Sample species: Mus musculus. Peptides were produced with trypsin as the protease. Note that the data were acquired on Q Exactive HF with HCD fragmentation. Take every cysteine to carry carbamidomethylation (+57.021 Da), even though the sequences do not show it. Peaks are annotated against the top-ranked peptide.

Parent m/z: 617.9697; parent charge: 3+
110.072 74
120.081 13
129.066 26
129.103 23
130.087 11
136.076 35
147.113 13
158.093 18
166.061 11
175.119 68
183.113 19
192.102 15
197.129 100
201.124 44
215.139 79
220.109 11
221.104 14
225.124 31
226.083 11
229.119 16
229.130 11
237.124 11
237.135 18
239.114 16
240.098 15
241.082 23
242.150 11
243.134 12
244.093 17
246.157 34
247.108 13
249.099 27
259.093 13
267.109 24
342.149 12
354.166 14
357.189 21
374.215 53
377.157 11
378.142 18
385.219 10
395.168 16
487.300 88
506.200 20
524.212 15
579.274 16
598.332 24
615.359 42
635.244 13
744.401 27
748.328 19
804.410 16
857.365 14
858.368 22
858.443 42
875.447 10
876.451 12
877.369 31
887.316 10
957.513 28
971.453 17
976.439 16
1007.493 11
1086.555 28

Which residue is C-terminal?
R = arginine.

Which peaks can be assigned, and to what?
y4+ (487.300), a2+ (215.139), imm. H (110.072), y1+ (175.119), y3+ (374.215), internal EV-CO (201.124), y5+ (615.359), y7+ (858.443), y2+ (246.157), b2-H2O+ (225.124), b7-H2O+ (877.369), y9+ (1086.555), y8+ (957.513), y6+ (744.401), internal HE-H2O (249.099), internal HE (267.109), y5-NH3+ (598.332), internal EE-H2O (241.082), y3-NH3+ (357.189), b6-H2O+ (748.328), y1-NH3+ (158.093), internal NE (244.093), internal HE-CO (239.114), internal EV (229.119), b8-H2O+ (976.439), internal EQH (395.168), internal EEQH (524.212), b3-H2O+ (354.166), internal EE (259.093), b2+ (243.134), internal EQH-H2O (377.157), internal QL (242.150), y2-NH3+ (229.130), internal NE-H2O (226.083)

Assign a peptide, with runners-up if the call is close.
ELEEQHEVNEQLQAR (confidence 0.99)

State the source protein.
Cingulin (Cgn, P59242), residues 1122 to 1136.